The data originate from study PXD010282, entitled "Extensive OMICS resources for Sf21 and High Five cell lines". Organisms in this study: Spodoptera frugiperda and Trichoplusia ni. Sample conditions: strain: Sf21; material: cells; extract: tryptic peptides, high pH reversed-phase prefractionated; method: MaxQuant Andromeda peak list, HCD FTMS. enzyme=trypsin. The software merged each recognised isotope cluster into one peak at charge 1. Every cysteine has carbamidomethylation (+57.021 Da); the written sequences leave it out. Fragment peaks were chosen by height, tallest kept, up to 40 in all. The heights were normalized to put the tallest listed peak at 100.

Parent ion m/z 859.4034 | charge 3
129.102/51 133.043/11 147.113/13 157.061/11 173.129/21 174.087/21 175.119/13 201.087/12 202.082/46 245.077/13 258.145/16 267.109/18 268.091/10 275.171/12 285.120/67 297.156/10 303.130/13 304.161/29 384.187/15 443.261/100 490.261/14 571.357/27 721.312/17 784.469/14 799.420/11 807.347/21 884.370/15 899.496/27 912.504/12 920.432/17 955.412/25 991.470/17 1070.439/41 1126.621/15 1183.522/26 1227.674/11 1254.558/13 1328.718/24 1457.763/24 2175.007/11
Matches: {"NSTVDEGDSDVETTNIDNVKPAQK": "secure, 99%"}
Modified residues: none
Chemical formula: C104H170N30O46
Mass error: -0.1 ppm
Cleavages seen: 13 of 23
Order taken from the database: N1-S2, D5-V11, N15-I16, N18-V19, P21-A22
Assignments:
y1-H2O	129.102
y1	147.113
a2	174.087
b2	202.082
int DE	245.077
y2-NH3	258.145
y2	275.171
b3-H2O	285.120
int PAQ	297.156
b3	303.130
b4-H2O	384.187
y4	443.261
y5	571.357
y7	784.469
y8	899.496
y10	1126.621
y11	1227.674
y12	1328.718
y13	1457.763
y20	2175.007